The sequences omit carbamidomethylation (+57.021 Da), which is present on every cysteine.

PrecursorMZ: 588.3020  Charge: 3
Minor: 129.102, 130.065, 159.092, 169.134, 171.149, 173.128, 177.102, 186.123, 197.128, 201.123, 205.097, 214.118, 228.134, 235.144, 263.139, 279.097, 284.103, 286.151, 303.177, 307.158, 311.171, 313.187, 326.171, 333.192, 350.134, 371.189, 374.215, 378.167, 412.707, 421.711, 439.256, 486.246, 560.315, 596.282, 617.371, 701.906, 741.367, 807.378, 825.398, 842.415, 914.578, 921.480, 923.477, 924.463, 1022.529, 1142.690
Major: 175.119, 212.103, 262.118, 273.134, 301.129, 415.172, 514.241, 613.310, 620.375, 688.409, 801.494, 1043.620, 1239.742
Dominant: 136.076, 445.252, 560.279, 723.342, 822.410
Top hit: NWNVVQTVVYDAAQR (prob. 99%)
Molecular formula: C78H119N23O24
Calculated monoisotopic mass: 1761.8798 Da
Share of listed intensity explained: 69%
Backbone bonds with an ion: 13 of 14
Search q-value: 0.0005
Organism: Coprothermobacter proteolyticus
Residues whose order the peaks leave open: N1-W2
Annotation: 822.410 y7+, 723.342 y6+, 445.252 y4+, 560.279 y5+, 136.076 Y immonium, 514.241 b4+, 301.129 b2+, 273.134 a2+, 415.172 b3+, 175.119 y1+, 613.310 b5+, 374.215 y3+, 214.118 int NV, 235.144 int VY-CO, 921.480 y8+, 1022.529 y9+, 842.415 b7+, 284.103 b2-NH3+, 159.092 W immonium, 186.123 int NV-CO, 286.151 y2-NH3+, 596.282 b5-NH3+, 279.097 int YD, 173.128 int TV-CO, 313.187 int NVV, 486.246 a4+, 378.167 int VYD, 923.477 b8-H2O+, 303.177 y2+, 228.134 int VQ, 741.367 b6+, 924.463 b8-NH3+, 201.123 int TV, 263.139 int VY, 350.134 int YDA

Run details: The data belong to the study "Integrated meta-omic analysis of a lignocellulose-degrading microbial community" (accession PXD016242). Experimental condition: organism: SEM1b microbial consortium (Ruminiclostridium thermocellum, Coprothermobacter proteolyticus, Methanothermobacter thermautotrophicus and others); material: cells from culture; medium: spruce cellulose medium; time: 13 h. The enzyme used for digestion was trypsin. Acquired on Q Exactive with HCD.